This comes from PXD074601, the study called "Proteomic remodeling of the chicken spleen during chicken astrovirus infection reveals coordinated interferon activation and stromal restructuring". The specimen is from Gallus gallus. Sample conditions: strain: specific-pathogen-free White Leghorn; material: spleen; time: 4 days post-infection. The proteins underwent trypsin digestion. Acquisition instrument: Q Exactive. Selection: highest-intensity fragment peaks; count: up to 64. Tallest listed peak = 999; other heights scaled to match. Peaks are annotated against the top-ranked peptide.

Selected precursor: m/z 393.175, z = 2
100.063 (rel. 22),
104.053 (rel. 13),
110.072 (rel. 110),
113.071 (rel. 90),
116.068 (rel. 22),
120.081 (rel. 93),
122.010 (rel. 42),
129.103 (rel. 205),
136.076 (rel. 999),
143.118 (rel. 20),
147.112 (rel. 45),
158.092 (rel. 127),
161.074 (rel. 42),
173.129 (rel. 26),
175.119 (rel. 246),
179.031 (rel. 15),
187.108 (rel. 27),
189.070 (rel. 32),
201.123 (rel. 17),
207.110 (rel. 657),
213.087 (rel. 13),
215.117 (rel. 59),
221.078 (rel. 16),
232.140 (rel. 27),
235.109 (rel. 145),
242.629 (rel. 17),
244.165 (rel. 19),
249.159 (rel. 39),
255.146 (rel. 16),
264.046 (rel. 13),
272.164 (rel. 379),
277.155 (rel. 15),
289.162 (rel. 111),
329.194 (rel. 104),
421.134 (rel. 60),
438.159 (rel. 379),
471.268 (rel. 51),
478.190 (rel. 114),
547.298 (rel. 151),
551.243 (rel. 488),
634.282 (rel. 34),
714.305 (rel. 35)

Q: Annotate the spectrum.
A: 175.12 [y1 +R], 232.14 [y2 +G], 289.16 [y3 +G], 438.16 [y4 +C[+45.9877]], 551.24 [y5 +L], 714.31 [y6 +Y], 235.11 [b2 +AY], 158.09 [y1-NH3], 421.13 [y4-NH3], 249.16 [internal-YL-CO], 264.05 [internal-C[+45.9877]GG], 277.16 [internal-YL], 136.08 [imm Y]

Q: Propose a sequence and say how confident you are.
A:
#1 AYLC[+45.9877]GGR (0.99)